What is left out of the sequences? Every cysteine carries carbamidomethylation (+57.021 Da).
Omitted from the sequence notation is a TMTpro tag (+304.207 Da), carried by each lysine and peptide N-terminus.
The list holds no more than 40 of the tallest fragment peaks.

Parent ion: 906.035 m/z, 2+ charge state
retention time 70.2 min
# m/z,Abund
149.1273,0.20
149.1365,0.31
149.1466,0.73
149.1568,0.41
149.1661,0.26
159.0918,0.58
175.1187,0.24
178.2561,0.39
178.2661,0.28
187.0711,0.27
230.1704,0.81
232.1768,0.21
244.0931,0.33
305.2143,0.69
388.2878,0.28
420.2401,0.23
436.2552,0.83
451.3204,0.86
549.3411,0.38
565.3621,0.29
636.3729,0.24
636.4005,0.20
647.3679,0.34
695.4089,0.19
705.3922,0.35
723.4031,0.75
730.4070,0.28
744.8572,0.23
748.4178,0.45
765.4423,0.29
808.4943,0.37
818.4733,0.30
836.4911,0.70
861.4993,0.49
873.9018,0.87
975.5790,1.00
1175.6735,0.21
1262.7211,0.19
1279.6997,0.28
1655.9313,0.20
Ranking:
1) MISSLPIEANK | 99%
Chemical formula: C68[13C]14H141N15[15N]4O23S | Calculated mass: 1810.0520 Da | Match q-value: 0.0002 | Residues whose order the peaks leave open: P6-I7
Peak assignments: whole tag = 305.2143, b1 = 436.2552, y1 = 451.3204, b2 = 549.3411, y2 = 565.3621, b3 = 636.3729, y3 = 636.4005, a4 = 695.4089, b4-H2O = 705.3922, b4 = 723.4031, y4-NH3 = 748.4178, y4 = 765.4423, a5 = 808.4943, b5-H2O = 818.4733, b5 = 836.4911, y5-NH3 = 861.4993, y6 = 975.5790, b8 = 1175.6735, y9 = 1262.7211

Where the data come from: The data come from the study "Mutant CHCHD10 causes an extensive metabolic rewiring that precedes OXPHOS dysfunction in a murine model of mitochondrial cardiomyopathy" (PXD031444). The sample material stems from Mus musculus. Conditions of this sample: material: heart. The peptides come from proteins digested with trypsin. Tandem mass spectra were obtained on Orbitrap Fusion Lumos by means of HCD fragmentation.